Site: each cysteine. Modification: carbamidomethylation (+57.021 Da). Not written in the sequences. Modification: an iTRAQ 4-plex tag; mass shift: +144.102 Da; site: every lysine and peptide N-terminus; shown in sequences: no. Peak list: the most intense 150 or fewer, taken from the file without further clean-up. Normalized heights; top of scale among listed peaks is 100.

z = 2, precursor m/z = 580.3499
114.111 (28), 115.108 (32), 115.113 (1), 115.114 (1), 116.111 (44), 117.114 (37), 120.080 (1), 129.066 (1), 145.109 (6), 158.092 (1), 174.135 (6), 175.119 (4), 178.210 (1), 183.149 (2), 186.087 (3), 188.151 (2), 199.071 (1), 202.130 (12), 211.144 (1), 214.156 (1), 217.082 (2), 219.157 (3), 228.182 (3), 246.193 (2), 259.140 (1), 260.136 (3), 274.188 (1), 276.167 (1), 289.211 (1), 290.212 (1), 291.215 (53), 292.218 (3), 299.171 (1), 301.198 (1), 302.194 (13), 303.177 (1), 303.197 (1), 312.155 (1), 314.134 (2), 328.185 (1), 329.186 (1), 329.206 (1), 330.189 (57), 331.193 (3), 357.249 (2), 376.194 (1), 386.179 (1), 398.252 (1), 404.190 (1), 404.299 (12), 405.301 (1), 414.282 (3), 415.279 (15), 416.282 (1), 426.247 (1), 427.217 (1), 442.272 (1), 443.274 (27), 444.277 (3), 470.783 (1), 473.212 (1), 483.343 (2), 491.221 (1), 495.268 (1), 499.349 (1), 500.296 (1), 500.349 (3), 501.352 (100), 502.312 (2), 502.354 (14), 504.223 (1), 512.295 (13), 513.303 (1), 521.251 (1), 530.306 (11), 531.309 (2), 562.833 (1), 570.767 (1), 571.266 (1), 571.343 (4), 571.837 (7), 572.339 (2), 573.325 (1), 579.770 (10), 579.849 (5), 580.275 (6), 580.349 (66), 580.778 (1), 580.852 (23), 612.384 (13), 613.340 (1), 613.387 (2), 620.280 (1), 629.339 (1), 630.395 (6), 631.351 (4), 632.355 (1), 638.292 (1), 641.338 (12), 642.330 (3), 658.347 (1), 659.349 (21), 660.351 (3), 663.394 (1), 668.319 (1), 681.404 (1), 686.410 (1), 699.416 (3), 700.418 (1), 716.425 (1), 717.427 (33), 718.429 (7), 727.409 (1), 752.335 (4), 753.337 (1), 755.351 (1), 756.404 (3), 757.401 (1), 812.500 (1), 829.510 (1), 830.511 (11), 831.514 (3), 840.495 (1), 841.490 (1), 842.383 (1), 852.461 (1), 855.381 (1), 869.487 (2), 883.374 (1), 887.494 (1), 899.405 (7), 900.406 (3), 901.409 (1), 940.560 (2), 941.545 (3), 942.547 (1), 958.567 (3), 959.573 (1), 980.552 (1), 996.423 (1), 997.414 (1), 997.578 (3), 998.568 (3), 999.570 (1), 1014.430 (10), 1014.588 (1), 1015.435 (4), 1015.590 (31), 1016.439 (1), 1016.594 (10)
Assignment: GQISEPLK
How sure: very high, 99%
Modifications: only the fixed ones
Molecular formula: C46[13C]6H90N12[15N]2O15
Calculated monoisotopic mass: 1158.6852 Da
Intensity explained: 81%
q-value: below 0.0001
Protein: Hexokinase-1 (Hk1, P17710)
Taxon: Mus musculus
Neutral mass: 1158.685 Da
Peak identities:
501.352	y3+
580.349	parent++
330.189	b2+
291.215	y1+
116.111	reporter ion
117.114	reporter ion
717.427	y5+
115.108	reporter ion
114.111	reporter ion
443.274	b3+
580.852	parent++ isotope
659.349	b5+
415.279	a3+
502.354	y3+ isotope
512.295	b4-H2O+
302.194	a2+
612.384	y4-H2O+
202.130	b1+
641.338	b5-H2O+
404.299	y2+
830.511	y6+
530.306	b4+
571.837	parent-NH3++
718.429	y5+ isotope
630.395	y4+
174.135	a1+
145.109	cleaved tag
631.351	a5+
571.343	parent-H2O++
292.218	y1+ isotope
756.404	b6+
941.545	y7-NH3+
958.567	y7+
331.193	b2+ isotope
831.514	y6+ isotope
660.351	b5+ isotope
699.416	y5-H2O+
444.277	b3+ isotope
183.149	internal-PL-CO
869.487	b7+
572.339	parent-NH3++ isotope
314.134	internal-SEP
483.343	y3-H2O+
217.082	internal-SE
613.387	y4-H2O+ isotope
502.312	a4+
531.309	b4+ isotope
940.560	y7-H2O+
513.303	b4-H2O+ isotope
416.282	a3+ isotope
405.301	y2+ isotope
812.500	y6-H2O+
115.113	reporter ion
115.114	reporter ion
959.573	y7+ isotope
303.197	a2+ isotope
211.144	internal-PL
274.188	y1-NH3+
199.071	internal-SE-H2O
841.490	a7+
632.355	a5+ isotope
942.547	y7-NH3+ isotope
757.401	b6+ isotope
852.461	b7-NH3+
700.418	y5-H2O+ isotope
470.783	y7-H2O++
426.247	b3-NH3+
427.217	internal-ISEP

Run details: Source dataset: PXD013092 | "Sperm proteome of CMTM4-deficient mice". Organism(s): Mus musculus. Recorded for this sample: material: sperm; itraq mix: Cmtm4 knockout and wild type. Digestion of the proteins employed trypsin. Data were collected on Q Exactive.